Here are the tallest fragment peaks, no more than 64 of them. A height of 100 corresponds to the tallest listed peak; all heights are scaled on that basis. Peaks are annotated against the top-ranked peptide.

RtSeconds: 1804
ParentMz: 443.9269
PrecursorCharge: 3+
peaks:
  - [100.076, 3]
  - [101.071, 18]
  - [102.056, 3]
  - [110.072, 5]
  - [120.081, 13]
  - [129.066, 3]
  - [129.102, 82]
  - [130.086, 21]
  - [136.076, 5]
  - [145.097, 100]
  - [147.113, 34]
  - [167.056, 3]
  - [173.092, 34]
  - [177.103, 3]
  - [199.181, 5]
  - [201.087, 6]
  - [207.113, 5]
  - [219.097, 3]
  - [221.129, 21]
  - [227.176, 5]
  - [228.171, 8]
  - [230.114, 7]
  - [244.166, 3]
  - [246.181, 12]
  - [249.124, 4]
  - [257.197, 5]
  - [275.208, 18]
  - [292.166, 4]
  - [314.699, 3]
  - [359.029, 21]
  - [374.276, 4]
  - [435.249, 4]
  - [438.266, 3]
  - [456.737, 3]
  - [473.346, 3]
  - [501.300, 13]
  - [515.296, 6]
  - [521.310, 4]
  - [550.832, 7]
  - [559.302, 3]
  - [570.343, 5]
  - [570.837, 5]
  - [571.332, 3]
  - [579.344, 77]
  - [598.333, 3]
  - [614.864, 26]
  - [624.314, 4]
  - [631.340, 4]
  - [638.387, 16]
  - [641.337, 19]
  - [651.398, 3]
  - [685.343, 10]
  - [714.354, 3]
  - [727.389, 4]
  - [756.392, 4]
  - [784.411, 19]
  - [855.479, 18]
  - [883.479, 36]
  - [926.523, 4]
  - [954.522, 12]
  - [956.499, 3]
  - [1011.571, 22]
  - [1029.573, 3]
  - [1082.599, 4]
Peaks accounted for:
  145.097 a2
  129.102 y1-H2O
  579.344 y10^2
  173.092 b2
  147.113 y1
  614.864 y11^2
  130.086 y1-NH3
  275.208 y2
  101.071 internal AG-CO
  501.300 y8^2
  228.171 internal VK
  230.114 b3
  550.832 y9^2
  257.197 y2-H2O
  570.343 y10-H2O^2
  374.276 y3
  956.499 b9
  129.066 internal AG
  473.346 y4
  102.056 imm. E
Ranking:
1) TAGVGRWEVVKK | 99%
Mods: none
Molecular formula: C60H100N18O16
Error: +1.8 ppm
Source protein: Transmembrane protein 214 (TMEM214, Q6NUQ4)
Position in protein: 5-16
Precursor neutral mass: 1328.759 Da
Stretches of unproven order: G5-E8

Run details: In terms of species, the sample is from Homo sapiens. Conditions of this sample: strain: U2OS; treatment: untreated; time: 0 h; extract: His10-SUMO-2 conjugate purification (denaturing). Cleavage enzyme: trypsin. Peptides were fragmented with HCD.